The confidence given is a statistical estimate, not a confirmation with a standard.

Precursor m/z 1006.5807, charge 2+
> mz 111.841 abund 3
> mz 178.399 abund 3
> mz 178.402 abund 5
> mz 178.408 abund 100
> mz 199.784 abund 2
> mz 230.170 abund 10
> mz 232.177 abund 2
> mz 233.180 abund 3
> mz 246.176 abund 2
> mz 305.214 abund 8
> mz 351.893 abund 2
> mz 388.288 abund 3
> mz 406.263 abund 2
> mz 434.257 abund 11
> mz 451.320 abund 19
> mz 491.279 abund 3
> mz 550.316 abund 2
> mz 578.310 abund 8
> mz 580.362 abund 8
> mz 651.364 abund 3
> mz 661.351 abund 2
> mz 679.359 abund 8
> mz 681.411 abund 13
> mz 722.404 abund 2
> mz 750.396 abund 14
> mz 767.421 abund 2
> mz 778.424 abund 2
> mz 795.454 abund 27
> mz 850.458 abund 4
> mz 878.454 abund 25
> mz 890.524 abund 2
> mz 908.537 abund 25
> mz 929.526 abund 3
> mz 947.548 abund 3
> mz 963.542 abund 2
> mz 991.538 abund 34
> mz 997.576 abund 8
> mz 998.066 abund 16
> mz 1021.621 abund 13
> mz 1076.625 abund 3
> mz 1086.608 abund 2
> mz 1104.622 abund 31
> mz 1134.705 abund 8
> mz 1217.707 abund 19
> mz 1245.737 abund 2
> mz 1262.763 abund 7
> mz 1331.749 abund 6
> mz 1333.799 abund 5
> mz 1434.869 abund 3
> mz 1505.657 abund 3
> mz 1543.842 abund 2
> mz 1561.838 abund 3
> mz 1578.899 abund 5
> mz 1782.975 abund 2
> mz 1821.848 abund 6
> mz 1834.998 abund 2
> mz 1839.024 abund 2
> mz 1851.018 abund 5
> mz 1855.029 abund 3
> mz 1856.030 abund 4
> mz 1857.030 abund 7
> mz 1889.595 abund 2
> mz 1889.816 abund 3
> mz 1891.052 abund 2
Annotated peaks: y(1) +K[TMTpro] 451.320, y(2) +E 580.362, y(3) +T 681.411, y(4) +N 795.454, y(5) +I 908.537, y(6) +I 1021.621, y(7) +L 1134.705, y(8) +Q 1262.763, y(9) +A 1333.799, y(12) +GST 1578.899, b(1) +[TMTpro]-E 434.257, b(2) +G 491.279, b(3) +S 578.310, b(4) +T 679.359, b(5) +A 750.396, b(6) +Q 878.454, b(7) +L 991.538, b(8) +I 1104.622, b(9) +I 1217.707, b(10) +N 1331.749, b(12) +TE 1561.838, y(4)-17 778.424, y(5)-18 890.524, y(8)-17 1245.737, b(4)-18 661.351, b(8)-18 1086.608, b(12)-18 1543.842, a(1) 406.263, a(3) 550.316, a(4) 651.364, a(5) 722.404, a(6) 850.458, a(7) 963.542, a(8) 1076.625, p-18^2 997.576, p-17^2 998.066, tag ion 305.214
Candidates:
  [TMTpro]-EGSTAQLIINTEK[TMTpro] 99%
Mods: a TMTpro tag on the N-terminus and a TMTpro tag on K13 | Elemental formula: C75[13C]14H152N18[15N]4O29 | Theoretical neutral mass: 2011.1447 Da | Bond coverage: 12 of 12 | Source protein: AP-3 complex subunit beta-1 (AP3B1, O00203) | Species: Homo sapiens | Measured neutral mass: 2011.147 Da | Order not fixed by the main ion series: none

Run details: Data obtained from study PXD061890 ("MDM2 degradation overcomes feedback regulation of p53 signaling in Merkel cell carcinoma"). The sample material stems from Homo sapiens. Protein digestion was performed with trypsin. Acquisition details: instrument Orbitrap Fusion Lumos, fragmentation HCD.